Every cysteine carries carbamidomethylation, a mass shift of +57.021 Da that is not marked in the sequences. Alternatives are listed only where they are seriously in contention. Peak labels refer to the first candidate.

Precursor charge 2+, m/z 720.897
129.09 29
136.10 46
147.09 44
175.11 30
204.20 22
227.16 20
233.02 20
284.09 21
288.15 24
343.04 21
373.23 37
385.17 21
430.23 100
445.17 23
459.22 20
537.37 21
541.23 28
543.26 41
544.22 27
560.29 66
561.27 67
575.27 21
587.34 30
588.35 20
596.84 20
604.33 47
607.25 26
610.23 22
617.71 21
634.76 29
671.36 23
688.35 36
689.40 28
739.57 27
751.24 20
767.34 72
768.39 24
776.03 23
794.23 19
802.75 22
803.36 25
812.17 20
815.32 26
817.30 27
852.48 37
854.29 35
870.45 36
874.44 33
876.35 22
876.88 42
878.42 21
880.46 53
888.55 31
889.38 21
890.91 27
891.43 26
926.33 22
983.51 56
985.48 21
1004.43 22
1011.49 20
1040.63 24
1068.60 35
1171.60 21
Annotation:
y1 +K 147.09
y3 +PE 373.23
y4 +G 430.23
y5 +M 561.27
y8 +PVL 870.45
y11 +DSV 1171.60
b3 +LRD 385.17
b7 767.34
b8 +L 880.46
b9 +M 1011.49
b10 +G 1068.60
y1-H2O 129.09
a10 1040.63
y5-H2O or a5 543.26
b7+i 768.39
Sequence: LRDSVPVLMGPEK
Confidence: confident
Modifications: none
Elemental formula: C63H109N17O19S
Matched intensity: 32%
Bond coverage: 8 of 12
Source protein: NAD(P)H-quinone oxidoreductase chain 4 1 (ndhD1, Q118H6)
Residues: 498-510
Observed mass: 1439.779 Da
Order not fixed by the main ion series: L1-R2, S4-V5, P6-V7, P11-E12

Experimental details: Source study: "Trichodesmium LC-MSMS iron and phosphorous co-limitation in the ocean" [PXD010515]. The biological source of the sample is Trichodesmium erythraeum IMS101. Sample conditions: strain: IMS101. Proteolysis: trypsin. The mass spectrometer was Orbitrap Fusion. Low-resolution MS/MS; allow 0.5 m/z on fragment masses.